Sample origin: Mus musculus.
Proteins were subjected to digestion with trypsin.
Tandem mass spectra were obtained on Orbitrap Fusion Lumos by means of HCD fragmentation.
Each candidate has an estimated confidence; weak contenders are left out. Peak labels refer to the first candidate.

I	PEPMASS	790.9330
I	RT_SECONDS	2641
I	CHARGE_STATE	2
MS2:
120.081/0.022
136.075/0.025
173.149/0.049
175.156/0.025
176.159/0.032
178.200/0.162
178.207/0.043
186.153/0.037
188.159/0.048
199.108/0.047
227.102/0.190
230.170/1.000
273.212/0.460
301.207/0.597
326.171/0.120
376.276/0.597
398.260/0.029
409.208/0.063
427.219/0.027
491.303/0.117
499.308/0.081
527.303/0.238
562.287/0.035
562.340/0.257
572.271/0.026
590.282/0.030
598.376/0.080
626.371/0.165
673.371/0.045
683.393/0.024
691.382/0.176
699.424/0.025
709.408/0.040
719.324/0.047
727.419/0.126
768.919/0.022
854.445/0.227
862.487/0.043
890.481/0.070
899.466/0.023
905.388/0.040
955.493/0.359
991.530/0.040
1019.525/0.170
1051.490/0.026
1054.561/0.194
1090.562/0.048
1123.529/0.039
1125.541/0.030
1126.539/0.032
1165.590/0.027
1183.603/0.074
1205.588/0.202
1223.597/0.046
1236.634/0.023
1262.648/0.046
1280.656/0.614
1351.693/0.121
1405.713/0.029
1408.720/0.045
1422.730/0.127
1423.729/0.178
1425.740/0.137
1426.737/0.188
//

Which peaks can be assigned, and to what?
y1 (376.276); y2 (491.303); y3 (562.340); y4 (691.382); y5 (854.445); y6 (955.493); y7 (1054.561); y8 (1183.603); y9 (1280.656); b1 (301.207); b2 (398.260); b3 (527.303); b4 (626.371); b5 (727.419); b6 (890.481); b7 (1019.525); b8 (1090.562); b9 (1205.588); y4-H2O (673.371); y8-H2O (1165.590); y9-H2O (1262.648); b5-H2O (709.408); a1 (273.212); a3 (499.308); a4 (598.376); a5 (699.424); a6 (862.487); a7 (991.530); int. PE-CO (199.108); int. PE (227.102); int. PEV (326.171); int. PEVT (427.219); int. PEVTY (590.282); int. PEVTYE (719.324); Imm-Y (136.075); intact tag (230.170)

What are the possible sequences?
- [+229.1629]-APEVTYEADK[+229.1629] (99%)

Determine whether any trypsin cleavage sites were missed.
No.

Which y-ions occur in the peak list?
y1, y2, y3, y4, y5, y6, y7, y8 and y9.